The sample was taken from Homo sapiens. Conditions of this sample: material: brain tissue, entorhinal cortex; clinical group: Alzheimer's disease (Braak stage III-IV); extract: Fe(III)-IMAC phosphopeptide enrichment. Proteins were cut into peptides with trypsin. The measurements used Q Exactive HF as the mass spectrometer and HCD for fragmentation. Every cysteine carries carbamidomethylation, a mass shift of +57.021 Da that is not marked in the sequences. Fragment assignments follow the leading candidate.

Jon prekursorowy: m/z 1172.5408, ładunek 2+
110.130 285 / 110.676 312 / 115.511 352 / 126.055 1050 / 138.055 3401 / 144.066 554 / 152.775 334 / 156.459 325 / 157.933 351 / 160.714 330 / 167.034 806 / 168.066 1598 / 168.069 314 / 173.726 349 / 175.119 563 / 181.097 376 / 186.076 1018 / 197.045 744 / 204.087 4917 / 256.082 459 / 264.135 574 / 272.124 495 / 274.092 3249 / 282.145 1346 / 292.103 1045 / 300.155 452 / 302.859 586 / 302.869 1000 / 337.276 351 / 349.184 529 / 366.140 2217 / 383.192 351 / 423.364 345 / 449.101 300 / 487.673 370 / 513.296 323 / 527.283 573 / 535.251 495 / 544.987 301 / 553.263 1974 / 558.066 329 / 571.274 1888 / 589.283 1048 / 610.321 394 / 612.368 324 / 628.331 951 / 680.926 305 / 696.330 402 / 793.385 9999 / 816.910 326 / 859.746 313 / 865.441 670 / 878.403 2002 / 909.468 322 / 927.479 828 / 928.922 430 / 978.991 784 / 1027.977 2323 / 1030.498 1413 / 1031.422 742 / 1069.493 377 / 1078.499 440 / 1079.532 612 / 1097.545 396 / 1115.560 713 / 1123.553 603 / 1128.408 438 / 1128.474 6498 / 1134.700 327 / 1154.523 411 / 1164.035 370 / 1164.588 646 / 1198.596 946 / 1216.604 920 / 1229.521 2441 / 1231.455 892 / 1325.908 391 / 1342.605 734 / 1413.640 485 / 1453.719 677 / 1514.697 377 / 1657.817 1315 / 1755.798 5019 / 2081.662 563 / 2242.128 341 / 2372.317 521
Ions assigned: y1 +R at 175.119; y3 +SS at 349.184; y6 +PSY at 696.330; y7 +P at 793.385; y9 +GT(ph) at 1031.422; y10 +P at 1128.474; y11 +T at 1229.521; y12 +I at 1342.605; y13 +A at 1413.640; y14 +T at 1514.697; y17 +PGS at 1755.798; y17++ at 878.403; y18++ +T at 928.922; y20++ +PT at 1027.977; y21++ +T at 1078.499; b6 at 589.283; b12 at 1115.560; b13 +T at 1216.604; y10-H3PO4 at 1030.498; y17-H3PO4 at 1657.817; y20-H3PO4++ at 978.991; y21-H2O++ at 1069.493; b3-H2O at 272.124; b6-H2O at 571.274; b12-H2O at 1097.545; b13-H2O at 1198.596; b16-H3PO4 at 1453.719; precursor-H3PO4++ at 1123.553; precursor-NH3++ at 1164.035; int(PPS-H2O) at 264.135; int(PPS) at 282.145; int(TPT) at 300.155; int(PGSTAI) at 527.283
Leading candidate: TSTPTTPGSTAITPGT(ph)PPSYSSR 0.99
Elemental formula: C96H155N26O40P; Precursor mass error: +1.7 ppm; Matched intensity: 54%; Backbone bonds with an ion: 14 of 22; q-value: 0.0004; Source protein: Microtubule-associated protein 2 (MAP2, P11137); Species: Homo sapiens; Observed mass: 2343.067 Da; Order not shown by the fragments: T1-S2, P4-T5, P7-S9, G15-T16, P18-Y20